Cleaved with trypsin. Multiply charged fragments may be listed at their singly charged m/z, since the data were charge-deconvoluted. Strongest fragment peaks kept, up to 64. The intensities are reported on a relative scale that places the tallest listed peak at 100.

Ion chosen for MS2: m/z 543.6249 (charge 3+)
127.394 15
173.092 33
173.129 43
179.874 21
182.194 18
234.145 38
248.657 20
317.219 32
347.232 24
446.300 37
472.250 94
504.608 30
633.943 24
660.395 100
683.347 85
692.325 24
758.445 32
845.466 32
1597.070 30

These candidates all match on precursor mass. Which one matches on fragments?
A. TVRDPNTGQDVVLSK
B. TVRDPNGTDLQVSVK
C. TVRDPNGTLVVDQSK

A, sequence TVRDPNTGQDVVLSK. The b and y ion matches total 7 for A, 2 for B and 3 for C.

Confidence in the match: secure, 99%
Peak identities: a2 (173.129); y2 (234.145); y3 (347.232); y4 (446.300); b4 (472.250); y6 (660.395); b6 (683.347); y8 (845.466)